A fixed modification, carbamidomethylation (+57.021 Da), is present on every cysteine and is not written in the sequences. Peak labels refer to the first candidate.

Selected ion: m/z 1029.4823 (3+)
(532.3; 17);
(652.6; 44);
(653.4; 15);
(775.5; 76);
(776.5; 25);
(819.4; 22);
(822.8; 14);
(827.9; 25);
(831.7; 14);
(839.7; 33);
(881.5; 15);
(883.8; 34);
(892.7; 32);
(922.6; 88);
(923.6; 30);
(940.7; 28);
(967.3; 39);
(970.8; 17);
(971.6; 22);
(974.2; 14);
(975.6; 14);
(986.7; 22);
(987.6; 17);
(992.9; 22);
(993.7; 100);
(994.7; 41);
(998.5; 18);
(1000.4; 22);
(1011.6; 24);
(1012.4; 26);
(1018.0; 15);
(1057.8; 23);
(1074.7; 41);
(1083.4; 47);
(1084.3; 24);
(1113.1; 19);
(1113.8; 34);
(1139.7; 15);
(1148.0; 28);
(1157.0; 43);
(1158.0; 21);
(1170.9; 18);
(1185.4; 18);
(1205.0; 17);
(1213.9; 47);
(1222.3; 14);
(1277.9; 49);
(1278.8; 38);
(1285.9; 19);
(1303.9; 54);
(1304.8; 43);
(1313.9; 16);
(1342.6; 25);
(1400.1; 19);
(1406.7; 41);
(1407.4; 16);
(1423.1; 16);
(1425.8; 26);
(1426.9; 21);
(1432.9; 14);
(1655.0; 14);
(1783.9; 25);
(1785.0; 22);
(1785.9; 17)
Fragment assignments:
| m/z | ion |
|---|---|
| 532.3 | b5 or y5 |
| 652.6 | y13^2 |
| 775.5 | y8 |
| 776.5 | y8 isotope |
| 827.9 | b15^2 |
| 831.7 | y16^2 |
| 881.5 | b8 |
| 892.7 | b16^2 |
| 922.6 | y9 |
| 923.6 | y9 isotope |
| 967.3 | b27^3 |
| 975.6 | y10-H2O |
| 993.7 | y10 |
| 994.7 | y10 isotope |
| 1083.4 | b20^2 |
| 1157.0 | b21^2 |
| 1185.4 | b22^2 |
| 1213.9 | b23^2 |
| 1277.9 | b24^2 or y24^2 |
| 1303.9 | y13 |
| 1304.8 | y13 isotope |
| 1342.6 | b25^2 |
| 1406.7 | b26^2 |
| 1423.1 | y27^2 |
| 1425.8 | b13 |
| 1426.9 | b13 isotope |
| 1432.9 | y14 |
| 1655.0 | b15 |
| 1783.9 | b16 |
| 1785.0 | b16 isotope |
Peptide: IETGMIHVNDTTINDEPNVAFGGEKQSGL
Confidence: 90%
Alternatives: n/a
Formula: C131H208N36O48S
Calculated mass: 3085.4662 Da
Error: -13.3 ppm
Intensity explained: 59%
Protein match: Benzaldehyde dehydrogenase YfmT (yfmT, O06478)
Taxon: Bacillus subtilis
Observed mass: 3085.425 Da
Residues whose order the peaks leave open: I1-E2, T3-V8, N9-I13, N14-D15, P17-V19, E24-K25, G28-L29

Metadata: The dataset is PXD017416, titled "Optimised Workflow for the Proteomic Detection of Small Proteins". In terms of species, the sample is from Bacillus subtilis subsp. subtilis str. 168. Conditions of this sample: strain: 168 trp+; material: cells (intracellular proteins); extract: Arg-C digest; method: LTQ Orbitrap Elite, CID. Acquired with CID fragmentation. Low-resolution MS/MS; allow 0.5 m/z on fragment masses.